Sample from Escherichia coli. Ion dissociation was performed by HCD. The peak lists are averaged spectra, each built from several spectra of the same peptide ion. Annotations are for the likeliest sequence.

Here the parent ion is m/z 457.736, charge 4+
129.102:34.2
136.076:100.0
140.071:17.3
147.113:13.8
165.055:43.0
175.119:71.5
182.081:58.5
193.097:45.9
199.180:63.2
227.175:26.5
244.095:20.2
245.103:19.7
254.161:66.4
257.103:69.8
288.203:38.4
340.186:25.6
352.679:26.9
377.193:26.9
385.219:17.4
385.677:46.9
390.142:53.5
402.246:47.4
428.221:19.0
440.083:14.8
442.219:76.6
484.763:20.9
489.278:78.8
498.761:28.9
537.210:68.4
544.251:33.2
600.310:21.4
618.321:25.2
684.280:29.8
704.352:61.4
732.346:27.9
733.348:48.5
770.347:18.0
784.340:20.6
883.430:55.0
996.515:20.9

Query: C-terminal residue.
Arginine, R.

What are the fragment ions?
y1 +R = 175.119 | y2 +L = 288.203 | y3 +N = 402.246 | y4 +S = 489.278 | y5 +E = 618.321 | y6 +D = 733.348 | b4 = 544.251 | b6 +PE = 770.347 | b6 2+ = 385.677 | b7 +L = 883.430 | b7 2+ = 442.219 | b8 +I = 996.515 | b8 2+ = 498.761 | y3-NH3 = 385.219 | y5-H2O = 600.310 | int. LI-CO = 199.180 | int. LI = 227.175 | int. PEL = 340.186 | Y immonium = 136.076

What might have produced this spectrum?
KYDHPELIVDESNLR
Estimated probability: 99%

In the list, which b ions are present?
b4, b6, b7 and b8.

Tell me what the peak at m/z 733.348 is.
m/z 733.348 is assigned as y6, that is, the last 6 residues (DESNLR), charge 1+.

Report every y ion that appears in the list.
y1, y2, y3, y4, y5 and y6.